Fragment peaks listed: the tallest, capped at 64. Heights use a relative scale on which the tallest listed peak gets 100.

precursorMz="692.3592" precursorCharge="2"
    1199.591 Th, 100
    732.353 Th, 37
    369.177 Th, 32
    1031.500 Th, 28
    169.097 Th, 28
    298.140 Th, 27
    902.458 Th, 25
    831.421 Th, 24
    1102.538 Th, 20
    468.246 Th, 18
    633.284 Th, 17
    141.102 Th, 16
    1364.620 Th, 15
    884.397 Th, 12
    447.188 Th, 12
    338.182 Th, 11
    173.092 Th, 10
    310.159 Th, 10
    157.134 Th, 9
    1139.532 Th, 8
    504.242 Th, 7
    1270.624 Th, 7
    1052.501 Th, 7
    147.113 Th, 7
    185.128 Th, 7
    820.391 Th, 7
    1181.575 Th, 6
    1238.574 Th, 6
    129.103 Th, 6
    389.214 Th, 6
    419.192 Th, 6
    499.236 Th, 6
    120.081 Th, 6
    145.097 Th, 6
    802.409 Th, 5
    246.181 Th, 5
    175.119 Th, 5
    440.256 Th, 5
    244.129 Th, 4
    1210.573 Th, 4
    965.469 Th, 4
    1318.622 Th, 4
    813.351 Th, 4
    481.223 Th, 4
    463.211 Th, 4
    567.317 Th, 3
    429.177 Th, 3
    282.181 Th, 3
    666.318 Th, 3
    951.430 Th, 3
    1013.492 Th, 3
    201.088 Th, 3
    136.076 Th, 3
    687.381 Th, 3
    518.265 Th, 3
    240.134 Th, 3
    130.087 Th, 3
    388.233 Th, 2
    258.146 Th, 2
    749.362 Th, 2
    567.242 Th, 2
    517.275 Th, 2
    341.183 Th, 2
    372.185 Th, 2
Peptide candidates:
  LAPAEAVVEDNQK, probability 99%
PTMs: none
Calculated mass: 1382.7042 Da
Precursor mass error: -0.2 ppm
Backbone bonds with an ion: 11 of 12
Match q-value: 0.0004
Residues whose order the peaks leave open: N11-Q12
Peak labels: 147.113 -> y1, 389.214 -> y3, 504.242 -> y4, 633.284 -> y5, 732.353 -> y6, 831.421 -> y7, 902.458 -> y8, 1031.500 -> y9, 1102.538 -> y10, 1199.591 -> y11, 1270.624 -> y12, 185.128 -> b2, 282.181 -> b3, 129.103 -> y1-H2O, 130.087 -> y1-NH3, 258.146 -> y2-NH3, 372.185 -> y3-NH3, 1013.492 -> y9-H2O, 1181.575 -> y11-H2O, 157.134 -> a2, 141.102 -> int AP-CO, 169.097 -> int AP, 173.092 -> int AE-CO, 201.088 -> int AE, 240.134 -> int APA, 298.140 -> int PAE, 369.177 -> int APAE, 468.246 -> int PAEAV, 567.317 -> int PAEAVV

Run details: The sample under study is from Arabidopsis thaliana. Recorded for this sample: strain: Col-0; material: root; treatment: biotin 150 µM, 1 h; extract: streptavidin pull-down of biotinylated proteins. enzyme=trypsin. Spectra were acquired on Q Exactive HF. These are deconvoluted peaks, so an ion of higher charge, the precursor included, can appear at its 1+ m/z.